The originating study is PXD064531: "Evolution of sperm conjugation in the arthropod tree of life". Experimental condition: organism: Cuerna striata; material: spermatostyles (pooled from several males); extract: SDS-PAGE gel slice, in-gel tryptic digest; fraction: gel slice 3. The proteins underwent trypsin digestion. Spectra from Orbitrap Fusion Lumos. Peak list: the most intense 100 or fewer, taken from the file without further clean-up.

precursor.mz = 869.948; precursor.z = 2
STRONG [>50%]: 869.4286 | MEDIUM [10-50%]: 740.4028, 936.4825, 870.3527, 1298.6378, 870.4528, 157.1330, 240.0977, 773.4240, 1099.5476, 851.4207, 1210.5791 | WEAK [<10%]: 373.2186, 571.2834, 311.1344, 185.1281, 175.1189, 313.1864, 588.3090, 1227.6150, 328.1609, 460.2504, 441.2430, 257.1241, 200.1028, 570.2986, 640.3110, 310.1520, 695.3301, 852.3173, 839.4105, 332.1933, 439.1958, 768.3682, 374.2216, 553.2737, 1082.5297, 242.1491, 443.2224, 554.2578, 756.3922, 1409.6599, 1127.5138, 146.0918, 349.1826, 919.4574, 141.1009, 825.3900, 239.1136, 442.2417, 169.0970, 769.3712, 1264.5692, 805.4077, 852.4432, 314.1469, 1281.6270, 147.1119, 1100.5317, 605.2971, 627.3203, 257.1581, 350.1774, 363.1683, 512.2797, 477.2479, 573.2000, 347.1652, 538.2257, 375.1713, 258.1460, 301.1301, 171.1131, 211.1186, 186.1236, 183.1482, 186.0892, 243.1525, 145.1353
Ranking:
  AIQQAQYYK[Carbamidomethyl]QQGQK (fairly confident)
Modifications: carbamidomethylation on K9; Calculated monoisotopic mass: 1737.8798 Da; Explained intensity: 39%; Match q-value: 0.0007
Fragment annotation:
147.1119  y1+
157.1330  a2+
185.1281  b2+
200.1028  internal-QA
242.1491  internal-IQ
243.1525  internal-IQ isotope
257.1241  internal-QQ
257.1581  y2-H2O+
258.1460  y2-NH3+
313.1864  b3+
314.1469  internal-QQG
328.1609  internal-QQA
332.1933  y3+
441.2430  b4+
442.2417  y4-H2O+
443.2224  y4-NH3+
460.2504  y4+
477.2479  internal-YK[Carbamidomethyl]Q
512.2797  b5+
571.2834  y5-NH3+
588.3090  y5+
640.3110  internal-QYYK[Carbamidomethyl]
756.3922  y6-NH3+
773.4240  y6+
919.4574  y7-NH3+
936.4825  y7+
1082.5297  y8-NH3+
1099.5476  y8+
1210.5791  y9-NH3+
1227.6150  y9+
1281.6270  y10-NH3+
1298.6378  y10+
1409.6599  y11-NH3+